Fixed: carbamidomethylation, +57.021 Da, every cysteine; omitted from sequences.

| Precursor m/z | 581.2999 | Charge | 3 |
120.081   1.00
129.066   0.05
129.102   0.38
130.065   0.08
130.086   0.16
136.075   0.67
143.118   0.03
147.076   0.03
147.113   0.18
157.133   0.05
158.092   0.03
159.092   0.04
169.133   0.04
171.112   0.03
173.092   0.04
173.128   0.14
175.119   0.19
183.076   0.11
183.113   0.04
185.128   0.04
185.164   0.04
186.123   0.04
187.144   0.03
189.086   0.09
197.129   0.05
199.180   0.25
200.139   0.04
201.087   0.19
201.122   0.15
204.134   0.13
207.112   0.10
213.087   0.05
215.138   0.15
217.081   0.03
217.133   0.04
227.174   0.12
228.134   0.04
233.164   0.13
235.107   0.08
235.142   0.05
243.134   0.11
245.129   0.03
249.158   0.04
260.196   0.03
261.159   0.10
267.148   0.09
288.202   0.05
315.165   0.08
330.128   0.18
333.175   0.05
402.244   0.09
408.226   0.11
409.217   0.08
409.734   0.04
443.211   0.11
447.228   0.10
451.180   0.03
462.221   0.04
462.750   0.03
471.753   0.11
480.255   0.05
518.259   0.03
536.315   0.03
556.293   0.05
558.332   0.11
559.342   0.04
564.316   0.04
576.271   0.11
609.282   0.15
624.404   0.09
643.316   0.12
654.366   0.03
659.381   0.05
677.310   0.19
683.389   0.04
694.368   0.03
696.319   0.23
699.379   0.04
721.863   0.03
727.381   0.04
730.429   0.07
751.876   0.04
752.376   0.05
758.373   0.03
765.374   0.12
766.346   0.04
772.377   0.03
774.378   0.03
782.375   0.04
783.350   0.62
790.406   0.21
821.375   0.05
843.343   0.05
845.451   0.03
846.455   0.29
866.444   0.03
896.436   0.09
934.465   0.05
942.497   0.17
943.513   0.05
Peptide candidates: {"FKLFFYISSFEEGK": 0.98}
Mods: none
Elemental formula: C87H120N16O22
Theoretical neutral mass: 1740.8763 Da
Share of listed intensity explained: 51%
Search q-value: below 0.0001
Order taken from the database: F1-F4
Explained peaks: 147.113 is y_1 +K, 204.134 is y_2 +G, 333.175 is y_3 +E, 462.221 is y_4 +E, 609.282 is y_5 +F, 696.319 is y_6 +S, 783.350 is y_7 +S, 896.436 is y_8 +I, 536.315 is b_4, 683.389 is b_5 +F, 846.455 is b_6 +Y, 129.102 is y_1-H2O, 130.086 is y_1-NH3, 315.165 is y_3-H2O, 186.123 is b_3-H2O^2, 471.753 is b_7-NH3^2, 173.128 is int(IS-CO), 183.113 is int(IS-H2O), 201.122 is int(IS), 207.112 is int(SF-CO), 233.164 is int(LF-CO), 235.107 is int(SF), 261.159 is int(LF), 408.226 is int(LFF), 451.180 is int(SSFE), 120.081 is immonium F, 136.075 is immonium Y

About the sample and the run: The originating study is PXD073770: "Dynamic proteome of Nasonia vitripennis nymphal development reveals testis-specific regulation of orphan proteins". Species of origin: Nasonia vitripennis. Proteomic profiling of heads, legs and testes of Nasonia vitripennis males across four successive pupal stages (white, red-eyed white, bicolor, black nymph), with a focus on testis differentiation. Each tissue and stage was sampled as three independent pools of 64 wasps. The digestion used trypsin. Spectrometer: Q Exactive HF.